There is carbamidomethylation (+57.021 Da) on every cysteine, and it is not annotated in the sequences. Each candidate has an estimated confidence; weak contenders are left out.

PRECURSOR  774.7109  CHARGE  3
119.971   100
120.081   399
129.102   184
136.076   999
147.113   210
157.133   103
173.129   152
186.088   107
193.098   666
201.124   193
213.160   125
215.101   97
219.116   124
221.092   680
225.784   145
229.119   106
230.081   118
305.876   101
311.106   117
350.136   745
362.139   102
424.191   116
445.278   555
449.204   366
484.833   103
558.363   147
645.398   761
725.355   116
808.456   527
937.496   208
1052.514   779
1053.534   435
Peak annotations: 147.113 (y1 +K); 445.278 (y4 +GQL); 558.363 (y5 +I); 645.398 (y6 +S); 808.456 (y7 +Y); 937.496 (y8 +E); 1052.514 (y9 +D); 221.092 (b2 +GY); 350.136 (b3 +E); 449.204 (b4 +V); 725.355 (b6 +LY); 129.102 (y1-H2O); 193.098 (a2); 173.129 (SI-CO internal); 186.088 (GQ internal); 201.124 (SI internal); 213.160 (VL internal); 215.101 (VD internal); 229.119 (EV internal); 311.106 (YM(ox) internal); 362.139 (M(ox)VD internal); 424.191 (LYM(ox) internal); 136.076 (Y immonium)
Peptide: GYEVLYM(ox)VDAIDEYSIGQLK - 99%
Chemical formula: C105H160N22O35S
Monoisotopic mass: 2321.1137 Da
Precursor error: -1.2 ppm
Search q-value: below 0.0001
Precursor neutral mass: 2321.111 Da

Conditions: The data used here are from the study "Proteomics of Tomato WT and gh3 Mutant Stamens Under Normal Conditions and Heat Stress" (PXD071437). The origin of the sample is Solanum lycopersicum. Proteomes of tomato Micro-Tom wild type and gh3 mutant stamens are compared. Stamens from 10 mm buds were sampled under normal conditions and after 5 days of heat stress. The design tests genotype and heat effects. Conditions of this sample: strain: Micro-Tom; material: stamens from 10 mm floral buds. Digest: trypsin. The experiment used Q Exactive as its mass spectrometer.